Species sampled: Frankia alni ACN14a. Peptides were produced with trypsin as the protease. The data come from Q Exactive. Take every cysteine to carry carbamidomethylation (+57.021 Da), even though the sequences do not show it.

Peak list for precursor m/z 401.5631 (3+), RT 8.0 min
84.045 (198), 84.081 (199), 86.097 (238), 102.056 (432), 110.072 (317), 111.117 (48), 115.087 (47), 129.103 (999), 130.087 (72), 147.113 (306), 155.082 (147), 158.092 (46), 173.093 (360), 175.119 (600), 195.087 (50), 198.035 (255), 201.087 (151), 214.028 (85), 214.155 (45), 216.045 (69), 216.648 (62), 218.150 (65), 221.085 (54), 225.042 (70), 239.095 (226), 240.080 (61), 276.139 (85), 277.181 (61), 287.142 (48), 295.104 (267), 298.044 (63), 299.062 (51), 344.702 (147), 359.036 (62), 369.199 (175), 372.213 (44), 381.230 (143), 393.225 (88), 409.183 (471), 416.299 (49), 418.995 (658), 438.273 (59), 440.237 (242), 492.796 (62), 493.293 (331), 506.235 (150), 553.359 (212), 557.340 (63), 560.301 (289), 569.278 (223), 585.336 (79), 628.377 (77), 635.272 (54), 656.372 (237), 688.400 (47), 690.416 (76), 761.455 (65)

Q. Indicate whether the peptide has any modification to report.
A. No, there is none to report.

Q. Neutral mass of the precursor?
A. Take the m/z, subtract 1.00728, multiply what remains by 3, and you get 1201.667 Da.

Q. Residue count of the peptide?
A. The peptide is 10 residues long.

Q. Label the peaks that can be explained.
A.
175.12 → y1 +R
416.30 → y3 +LK
553.36 → y4 +H
277.18 → y4²⁺
690.42 → y5 +H
761.46 → y6 +A
381.23 → y6²⁺
201.09 → b2 +AE
158.09 → y1-NH3
493.29 → y8-NH3²⁺
173.09 → a2
84.05 → E-H2O immonium
84.08 → K-NH3 immonium
86.10 → L/I immonium
102.06 → E immonium
110.07 → H immonium

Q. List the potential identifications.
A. AEQIAHHLKR
Reliability: 0.99
Probable co-eluting peptide: HGVDPEEAGHR [z=3] - b2 195.09, y3 369.20, b4 409.18, y4 440.24, b5 506.24, y5 569.28